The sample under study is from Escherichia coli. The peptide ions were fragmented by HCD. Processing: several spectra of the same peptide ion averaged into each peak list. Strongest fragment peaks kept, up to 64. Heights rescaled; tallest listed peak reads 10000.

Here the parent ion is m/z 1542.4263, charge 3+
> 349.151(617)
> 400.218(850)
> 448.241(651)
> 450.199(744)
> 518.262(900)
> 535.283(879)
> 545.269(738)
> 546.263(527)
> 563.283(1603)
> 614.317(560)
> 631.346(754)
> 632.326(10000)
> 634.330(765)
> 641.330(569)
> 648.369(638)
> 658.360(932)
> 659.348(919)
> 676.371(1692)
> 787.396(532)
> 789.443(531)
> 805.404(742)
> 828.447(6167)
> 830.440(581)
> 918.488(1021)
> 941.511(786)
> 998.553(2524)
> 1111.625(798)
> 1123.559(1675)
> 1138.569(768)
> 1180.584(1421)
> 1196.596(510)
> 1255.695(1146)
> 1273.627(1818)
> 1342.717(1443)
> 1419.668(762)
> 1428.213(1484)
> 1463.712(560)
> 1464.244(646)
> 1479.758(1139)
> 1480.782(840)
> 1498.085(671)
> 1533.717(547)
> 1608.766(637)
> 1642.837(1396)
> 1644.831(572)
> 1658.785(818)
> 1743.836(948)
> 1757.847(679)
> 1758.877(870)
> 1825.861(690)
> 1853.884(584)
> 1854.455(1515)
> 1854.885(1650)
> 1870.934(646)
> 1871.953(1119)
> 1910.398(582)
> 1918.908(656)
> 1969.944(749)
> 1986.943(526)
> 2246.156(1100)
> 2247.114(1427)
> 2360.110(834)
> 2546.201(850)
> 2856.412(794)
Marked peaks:
ion	m/z
int. GQY	349.151
b4	400.218
y4	448.241
int. TGQY	450.199
y5-NH3	518.262
y5	535.283
b5-H2O	545.269
b5-NH3	546.263
b5	563.283
y6-H2O	614.317
y6	632.326
a6	648.369
b6-H2O	658.360
b6-NH3	659.348
b6	676.371
b7	789.443
y8	828.447
b8	918.488
y9	941.511
y10	998.553
y11	1111.625
y21++	1123.559
b10	1138.569
y13	1255.695
y14	1342.717
y27-H2O++	1419.668
y28++	1464.244
y15	1479.758
y15 M+1	1480.782
y30++	1608.766
y16	1642.837
y17	1757.847
y17 M+1	1758.877
y34++	1825.861
y18-NH3	1853.884
y35++	1854.455
y18	1870.934
y18 M+1	1871.953
y36-NH3++	1910.398
y36++	1918.908
y21	2246.156
b21-H2O	2247.114
y27	2856.412
Match: LTGQYLLEGYGLTEC(cam)APLVSVN(deam)PYDIDYHSGSIGLPVPSTEAK
P(correct): 0.99
Mods: carbamidomethylation on C15 and deamidation on N22; Chemical formula: C208H318N48O69S; Monoisotopic mass: 4624.2571 Da; Protein: Long-chain-fatty-acid--CoA ligase (fadD, P69451); Residues: 348-390; Order taken from the database: L1-Q4, G11-T13, E14-C15, P17-N22, P23-D25, G31-S32, P36-V37, T40-K43